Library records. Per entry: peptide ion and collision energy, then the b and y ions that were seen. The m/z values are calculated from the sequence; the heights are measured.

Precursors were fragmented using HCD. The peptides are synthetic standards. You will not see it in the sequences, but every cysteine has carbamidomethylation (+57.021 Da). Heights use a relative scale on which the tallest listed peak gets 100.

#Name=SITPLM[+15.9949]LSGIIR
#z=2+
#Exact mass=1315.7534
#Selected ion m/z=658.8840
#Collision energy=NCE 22
175.1190|2.0 <y1>
201.1234|15.0 <b2>
288.2030|2.0 <y2>
302.1711|20.0 <b3>
458.3085|2.0 <y4>
508.3021|100.0 <y9^2>
545.3406|4.0 <y5>
558.8259|74.0 <y10^2>
658.4246|5.0 <y6>
772.4274|1.0 <b7>
805.4600|3.0 <y7>
918.5441|1.0 <y8>
1015.5969|25.0 <y9>
1116.6445|7.0 <y10>
END

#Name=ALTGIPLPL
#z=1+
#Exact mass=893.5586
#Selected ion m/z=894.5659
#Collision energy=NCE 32
185.1284|3.0 <b2>
229.1547|100.0 <y2>
286.1761|2.0 <b3>
342.2387|2.0 <y3>
343.1976|21.0 <b4>
439.2915|17.0 <y4>
456.2816|9.0 <b5>
553.3344|11.0 <b6>
666.4185|3.0 <b7>
END

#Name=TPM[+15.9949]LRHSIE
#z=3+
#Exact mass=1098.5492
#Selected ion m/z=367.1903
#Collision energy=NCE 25
148.0604|35.0 <y1>
199.1077|2.0 <b2>
261.1445|3.0 <y2>
376.6972|8.0 <b6^2>
420.2133|28.0 <b7^2>
451.2317|9.0 <y7^2>
476.7553|6.0 <b8^2>
485.2354|1.0 <y4>
499.7580|100.0 <y8^2>
615.3283|2.0 <b5>
641.3365|2.0 <y5>
752.3872|2.0 <b6>
754.4206|5.0 <y6>
839.4193|4.0 <b7>
901.4560|2.0 <y7>
END

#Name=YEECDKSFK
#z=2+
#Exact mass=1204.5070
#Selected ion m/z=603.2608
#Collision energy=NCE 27
147.1128|19.0 <y1>
293.1132|67.0 <b2>
294.1812|7.0 <y2>
381.2133|15.0 <y3>
392.6866|2.0 <y6^2>
422.1558|11.0 <b3>
457.2078|31.0 <y7^2>
509.3082|21.0 <y4>
521.7291|36.0 <y8^2>
582.1865|3.0 <b4>
624.3351|9.0 <y5>
697.2134|10.0 <b5>
784.3658|30.0 <y6>
825.3083|5.0 <b6>
912.3404|6.0 <b7>
913.4084|100.0 <y7>
1042.4509|25.0 <y8>
1059.4088|12.0 <b8>
END

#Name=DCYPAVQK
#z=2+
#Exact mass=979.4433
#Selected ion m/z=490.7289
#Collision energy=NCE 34
147.1128|7.0 <y1>
271.6685|5.0 <y5^2>
275.1714|22.0 <y2>
276.0649|67.0 <b2>
353.2001|1.0 <y6^2>
374.2398|20.0 <y3>
439.1282|2.0 <b3>
445.2769|11.0 <y4>
542.3297|100.0 <y5>
607.2181|1.0 <b5>
705.3930|43.0 <y6>
END

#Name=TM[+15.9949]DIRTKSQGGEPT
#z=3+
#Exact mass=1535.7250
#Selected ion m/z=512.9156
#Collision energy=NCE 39
120.0655|4.0 <y1>
217.1183|100.0 <y2>
249.0903|14.0 <b2>
364.1173|12.0 <b3>
475.2422|2.0 <b8^2>
530.7727|1.0 <y10^2>
539.2715|1.0 <b9^2>
567.7822|2.0 <b10^2>
596.2930|3.0 <b11^2>
633.3025|4.0 <b5>
660.8143|4.0 <b12^2>
734.3502|2.0 <b6>
862.4451|2.0 <b7>
END

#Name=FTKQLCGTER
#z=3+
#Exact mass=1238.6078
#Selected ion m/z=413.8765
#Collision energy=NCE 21
175.1190|3.0 <y1>
249.1234|10.0 <b2>
304.1616|3.0 <y2>
309.6841|2.0 <b5^2>
311.6343|7.0 <y5^2>
368.1763|3.0 <y6^2>
377.2183|1.0 <b3>
389.6995|6.0 <b6^2>
405.2092|6.0 <y3>
432.2056|1.0 <y7^2>
462.2307|45.0 <y4>
496.2531|79.0 <y8^2>
505.2769|8.0 <b4>
546.7770|100.0 <y9^2>
618.3610|6.0 <b5>
622.2614|19.0 <y5>
735.3454|6.0 <y6>
863.4040|9.0 <y7>
END